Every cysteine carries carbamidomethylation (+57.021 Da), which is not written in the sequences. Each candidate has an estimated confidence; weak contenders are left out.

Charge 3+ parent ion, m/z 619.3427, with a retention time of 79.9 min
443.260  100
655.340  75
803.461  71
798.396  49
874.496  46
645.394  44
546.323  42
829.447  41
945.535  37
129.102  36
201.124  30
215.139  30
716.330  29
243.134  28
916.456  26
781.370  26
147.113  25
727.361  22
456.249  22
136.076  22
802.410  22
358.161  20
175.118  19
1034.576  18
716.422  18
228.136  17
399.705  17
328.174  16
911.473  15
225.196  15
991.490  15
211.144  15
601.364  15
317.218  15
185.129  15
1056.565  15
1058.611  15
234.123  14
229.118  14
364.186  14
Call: LEDIANAALAASAVTQVAK [very high]
PTMs: none
Elemental formula: C80H138N22O28
Error: +0.6 ppm
Explained intensity: 55%
Cleavages seen: 12 of 18
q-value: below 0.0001
Source protein: Sec1 family domain-containing protein 1 (Scfd1, Q8BRF7)
Organism: Mus musculus
Interpreted peaks:
| m/z | ion |
|---|---|
| 803.461 | y8 |
| 798.396 | b8 |
| 874.496 | y9 |
| 645.394 | y6 |
| 546.323 | y5 |
| 945.535 | y10 |
| 129.102 | y1-H2O |
| 201.124 | y2-NH3 |
| 215.139 | a2 |
| 243.134 | b2 |
| 781.370 | b8-NH3 |
| 147.113 | y1 |
| 727.361 | b7 |
| 358.161 | b3 |
| 716.422 | y7 |
| 228.136 | int(QV) |
| 911.473 | b9 |
| 317.218 | y3 |
| 185.129 | int(IA) |
| 1058.611 | y11 |
| 229.118 | int(DI) |

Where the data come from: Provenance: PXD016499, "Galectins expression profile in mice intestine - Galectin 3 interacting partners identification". organism=Mus musculus. Conditions of this sample: strain: C57BL/6; material: jejunum enterocytes. The digest was prepared with trypsin. These are HCD spectra.